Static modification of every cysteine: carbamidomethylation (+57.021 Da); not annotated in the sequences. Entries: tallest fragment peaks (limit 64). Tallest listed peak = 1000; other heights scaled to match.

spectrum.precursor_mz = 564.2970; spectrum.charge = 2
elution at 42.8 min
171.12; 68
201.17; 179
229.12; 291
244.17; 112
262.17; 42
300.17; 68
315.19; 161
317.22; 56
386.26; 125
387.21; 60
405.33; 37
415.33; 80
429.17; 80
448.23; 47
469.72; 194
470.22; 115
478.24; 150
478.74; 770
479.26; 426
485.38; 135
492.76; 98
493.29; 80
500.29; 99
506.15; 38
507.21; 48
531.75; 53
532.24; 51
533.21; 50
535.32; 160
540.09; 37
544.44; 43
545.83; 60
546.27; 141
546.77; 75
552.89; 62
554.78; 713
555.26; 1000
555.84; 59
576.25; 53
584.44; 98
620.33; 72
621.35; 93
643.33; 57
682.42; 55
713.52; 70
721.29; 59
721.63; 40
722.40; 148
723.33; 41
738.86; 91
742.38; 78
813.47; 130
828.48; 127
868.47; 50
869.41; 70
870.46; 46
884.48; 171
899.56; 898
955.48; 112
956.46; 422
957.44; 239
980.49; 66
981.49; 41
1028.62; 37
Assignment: VEADEVVAAPK
Reliability: very high
Mods: none
Calculated mass: 1126.5870 Da
Precursor mass error: -6.7 ppm
From protein: Bile salt export pump (AB1Y20_022868, A0AB34JDX3)
Measured neutral mass: 1126.579 Da
Fragment annotation: y2 = 244.17; y3 = 315.19; y4 = 386.26; y5 = 485.38; y6 = 584.44; y7 = 713.52; y8 = 828.48; y9 = 899.56; y10 = 1028.62; b2 = 229.12; b3 = 300.17; b6 = 643.33; b7 = 742.38; b8 = 813.47; b9 = 884.48; b10 = 981.49; a2 = 201.17; precursor-H2O++ = 555.26

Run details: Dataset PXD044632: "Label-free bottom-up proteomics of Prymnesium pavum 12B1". The sample originates from Prymnesium parvum. The sample: strain: 12B1; material: lyophilized cell pellet; extract: tryptic peptides (urea/SDS lysate). The peptides come from proteins digested with trypsin. The measurements used Orbitrap Fusion as the mass spectrometer and CID for fragmentation. Fragment masses are of low resolution, good to about 0.5 m/z.